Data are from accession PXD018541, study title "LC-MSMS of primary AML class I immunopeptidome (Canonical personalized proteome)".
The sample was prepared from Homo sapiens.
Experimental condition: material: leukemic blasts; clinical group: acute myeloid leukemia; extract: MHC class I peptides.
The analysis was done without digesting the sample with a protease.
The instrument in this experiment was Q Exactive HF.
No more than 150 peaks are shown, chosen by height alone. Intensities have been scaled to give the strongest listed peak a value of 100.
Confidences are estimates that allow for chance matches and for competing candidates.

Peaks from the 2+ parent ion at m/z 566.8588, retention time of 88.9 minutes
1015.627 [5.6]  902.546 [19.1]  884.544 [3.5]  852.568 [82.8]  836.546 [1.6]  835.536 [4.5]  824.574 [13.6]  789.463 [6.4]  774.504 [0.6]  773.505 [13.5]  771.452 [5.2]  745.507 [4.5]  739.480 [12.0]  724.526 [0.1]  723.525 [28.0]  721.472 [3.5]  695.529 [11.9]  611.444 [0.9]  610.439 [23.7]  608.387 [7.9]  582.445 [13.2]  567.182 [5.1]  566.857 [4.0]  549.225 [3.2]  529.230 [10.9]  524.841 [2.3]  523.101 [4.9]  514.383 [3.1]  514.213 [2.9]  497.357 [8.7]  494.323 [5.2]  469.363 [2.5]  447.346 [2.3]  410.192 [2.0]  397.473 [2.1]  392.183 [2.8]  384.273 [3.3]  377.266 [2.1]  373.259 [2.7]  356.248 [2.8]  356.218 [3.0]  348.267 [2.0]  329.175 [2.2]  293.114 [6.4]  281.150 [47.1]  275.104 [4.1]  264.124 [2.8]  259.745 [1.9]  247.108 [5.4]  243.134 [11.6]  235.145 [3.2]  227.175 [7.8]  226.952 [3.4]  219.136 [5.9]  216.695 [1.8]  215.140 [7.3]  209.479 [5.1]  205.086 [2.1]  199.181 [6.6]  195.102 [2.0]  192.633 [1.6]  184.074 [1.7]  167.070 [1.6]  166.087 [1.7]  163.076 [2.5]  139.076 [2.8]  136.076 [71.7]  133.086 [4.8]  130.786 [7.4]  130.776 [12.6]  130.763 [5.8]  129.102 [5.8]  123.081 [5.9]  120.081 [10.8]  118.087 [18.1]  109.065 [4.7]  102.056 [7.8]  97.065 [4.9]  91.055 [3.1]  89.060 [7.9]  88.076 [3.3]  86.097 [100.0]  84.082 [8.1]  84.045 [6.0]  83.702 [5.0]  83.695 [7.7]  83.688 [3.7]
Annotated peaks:
y1 +V 118.09
y2 +Y 281.15
y3 +E 410.19
b3 +RVK 384.27
b4 +L 497.36
b5 +I 610.44
b6 +L 723.53
b7 +E 852.57
b8 +Y 1015.63
y3-18 392.18
b7-17 835.54
a4 469.36
a5 582.45
a6 695.53
a7 824.57
precursor^2+ 566.86
int. LI-28 199.18
int. LE-28 215.14
int. LI 227.18
int. LE 243.13
int. EY-18 275.10
int. EY 293.11
int. ILE 356.22
immonium E-18 84.05
immonium K-17 84.08
immonium L/I 86.10
immonium E 102.06
immonium Y 136.08
b5 isotope 611.44
b6 isotope 724.53
b7-17 isotope 836.55
What it could be:
* RVKLILEYV 0.99
Modifications: none | Molecular formula: C54H93N13O13 | Calculated mass: 1131.7016 Da | Precursor error: +1.3 ppm | Explained intensity: 66% | Cleavages seen: 6 of 8 | Protein match: COP9 signalosome complex subunit 6 (COPS6, Q7L5N1) | Protein positions: 234-242 | Measured neutral mass: 1131.703 Da | Residues whose order the peaks leave open: R1-K3